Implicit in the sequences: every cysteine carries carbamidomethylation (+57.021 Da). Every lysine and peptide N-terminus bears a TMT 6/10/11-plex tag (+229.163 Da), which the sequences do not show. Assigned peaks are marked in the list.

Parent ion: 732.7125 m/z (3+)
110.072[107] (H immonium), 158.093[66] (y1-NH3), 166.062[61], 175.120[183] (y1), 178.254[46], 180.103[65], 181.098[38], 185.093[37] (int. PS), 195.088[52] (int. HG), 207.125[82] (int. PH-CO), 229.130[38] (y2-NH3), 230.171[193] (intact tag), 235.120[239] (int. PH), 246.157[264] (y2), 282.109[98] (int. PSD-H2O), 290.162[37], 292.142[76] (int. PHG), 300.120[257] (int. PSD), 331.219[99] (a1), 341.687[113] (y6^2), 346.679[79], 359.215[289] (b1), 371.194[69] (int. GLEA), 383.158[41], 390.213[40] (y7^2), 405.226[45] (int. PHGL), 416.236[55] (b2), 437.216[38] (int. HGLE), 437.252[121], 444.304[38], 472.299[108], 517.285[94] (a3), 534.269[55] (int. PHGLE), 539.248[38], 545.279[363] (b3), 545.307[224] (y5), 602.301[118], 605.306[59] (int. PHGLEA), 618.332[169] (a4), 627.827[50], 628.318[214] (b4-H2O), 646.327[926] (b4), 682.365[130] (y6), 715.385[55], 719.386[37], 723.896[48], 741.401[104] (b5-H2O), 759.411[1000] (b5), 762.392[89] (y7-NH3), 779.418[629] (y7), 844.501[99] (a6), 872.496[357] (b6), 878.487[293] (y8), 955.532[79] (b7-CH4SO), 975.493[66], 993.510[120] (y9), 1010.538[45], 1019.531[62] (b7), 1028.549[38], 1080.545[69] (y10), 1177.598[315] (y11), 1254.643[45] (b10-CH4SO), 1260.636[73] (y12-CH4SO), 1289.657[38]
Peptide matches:
1. EGETLIM(+15.99)PSDVPHGLEAR (99%)
Chemical formula: C91[13C]4H155N24[15N]O32S
Share of listed intensity explained: 87%

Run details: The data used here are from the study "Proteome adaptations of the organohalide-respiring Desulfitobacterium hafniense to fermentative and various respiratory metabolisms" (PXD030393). Sample: Desulfitobacterium hafniense DCB-2. Conditions of this sample: strain: DCB-2; material: cells; extract: OFF-Gel peptide fraction; fraction: 01. Enzyme: trypsin. Instrument and fragmentation method: Orbitrap Fusion Lumos, HCD.